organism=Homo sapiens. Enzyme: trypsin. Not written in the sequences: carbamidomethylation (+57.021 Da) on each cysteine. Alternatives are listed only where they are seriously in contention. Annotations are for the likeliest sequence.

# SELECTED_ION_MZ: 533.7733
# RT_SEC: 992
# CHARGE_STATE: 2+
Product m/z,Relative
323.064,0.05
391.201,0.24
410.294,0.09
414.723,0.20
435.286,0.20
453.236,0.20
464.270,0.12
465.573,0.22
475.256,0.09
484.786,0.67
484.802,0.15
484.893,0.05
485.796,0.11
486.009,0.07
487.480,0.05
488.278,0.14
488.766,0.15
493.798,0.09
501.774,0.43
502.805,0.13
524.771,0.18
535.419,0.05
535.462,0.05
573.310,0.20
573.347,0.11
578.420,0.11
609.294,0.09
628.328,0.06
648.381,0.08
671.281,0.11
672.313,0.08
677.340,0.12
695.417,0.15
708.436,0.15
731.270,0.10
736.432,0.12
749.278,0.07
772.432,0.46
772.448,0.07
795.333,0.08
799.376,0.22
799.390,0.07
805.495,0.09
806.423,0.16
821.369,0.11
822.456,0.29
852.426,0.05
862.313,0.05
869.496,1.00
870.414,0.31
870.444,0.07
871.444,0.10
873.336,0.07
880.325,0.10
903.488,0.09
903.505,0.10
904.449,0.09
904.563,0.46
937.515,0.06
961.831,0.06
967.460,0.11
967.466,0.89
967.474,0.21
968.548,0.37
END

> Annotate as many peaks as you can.
391.20 (y3 +PM(+15.99)K), 671.28 (y5 +LS(+79.97)), 799.38 (y6 +K), 870.41 (y7 +A), 967.47 (y8 +P), 573.31 (y5-H3PO4), 772.43 (y7-H3PO4), 869.50 (y8-H3PO4), 822.46 (b8-H3PO4), 484.79 (parent-H3PO4++), 501.77 (parent-CH4SO++), 524.77 (parent-H2O++)

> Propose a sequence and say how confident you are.
- VPAKLS(+79.97)PM(+15.99)K (0.99)